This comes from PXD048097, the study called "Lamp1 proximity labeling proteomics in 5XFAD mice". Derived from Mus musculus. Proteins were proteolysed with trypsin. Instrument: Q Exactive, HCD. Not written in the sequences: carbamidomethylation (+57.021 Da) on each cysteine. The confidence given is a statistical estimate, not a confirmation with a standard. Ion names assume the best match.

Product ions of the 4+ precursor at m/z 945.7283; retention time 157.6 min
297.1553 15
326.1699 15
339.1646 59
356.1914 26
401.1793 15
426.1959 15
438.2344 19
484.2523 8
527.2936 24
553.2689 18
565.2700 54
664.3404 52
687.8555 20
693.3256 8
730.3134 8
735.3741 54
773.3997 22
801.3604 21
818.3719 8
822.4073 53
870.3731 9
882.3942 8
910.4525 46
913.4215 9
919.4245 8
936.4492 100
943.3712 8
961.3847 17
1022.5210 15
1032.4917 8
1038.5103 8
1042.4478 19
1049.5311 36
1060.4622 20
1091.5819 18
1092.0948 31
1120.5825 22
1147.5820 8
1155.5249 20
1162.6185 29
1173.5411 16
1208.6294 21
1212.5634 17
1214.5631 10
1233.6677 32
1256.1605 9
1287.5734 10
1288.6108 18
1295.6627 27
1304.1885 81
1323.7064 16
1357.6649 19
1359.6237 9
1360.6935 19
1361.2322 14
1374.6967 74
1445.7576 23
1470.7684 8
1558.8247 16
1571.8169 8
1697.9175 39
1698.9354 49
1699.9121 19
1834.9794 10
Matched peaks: [(565.2700, "y4"), (664.3404, "y5 +V"), (735.3741, "y6 +A"), (822.4073, "y7 +S"), (936.4492, "y8 +N"), (1049.5311, "y9 +L"), (1162.6185, "y10 +L"), (1374.6967, "y12 +PD"), (687.8555, "y12^2+"), (1697.9175, "y15 +PLL"), (1834.9794, "y16 +H"), (1091.5819, "y19^2+ +PHL"), (1304.1885, "y23^2+"), (356.1914, "b3 +QVQ"), (730.3134, "b6 +VDC"), (801.3604, "b7 +A"), (961.3847, "b8 +C"), (1060.4622, "b9 +V"), (1173.5411, "b10 +L"), (401.1793, "y3-NH3"), (919.4245, "y8-NH3"), (1032.4917, "y9-NH3"), (1357.6649, "y12-NH3"), (1470.7684, "y13-NH3"), (1147.5820, "y20-NH3^2+"), (1295.6627, "y23-NH3^2+"), (339.1646, "b3-NH3"), (438.2344, "b4-NH3"), (553.2689, "b5-NH3"), (943.3712, "b8-H2O"), (1042.4478, "b9-H2O"), (1155.5249, "b10-H2O"), (297.1553, "int PAQ"), (326.1699, "int LPD"), (426.1959, "int PAQE"), (1698.9354, "y15 13C")]
Sequence: QVQVDCACVLPAQEPHLHPLLPDLLNSAVFQDR
Estimated confidence: 0.99
Modifications: only the fixed ones | Theoretical neutral mass: 3778.8923 Da | Mass error: -2.2 ppm | Share of listed intensity explained: 70% | Backbone bonds with an ion: 17 of 32 | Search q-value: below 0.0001 | Species: Mus musculus | Order taken from the database: Q1-Q3, V4-C6, P11-E14, P15-L17, P19-L21, P22-D23, F30-R33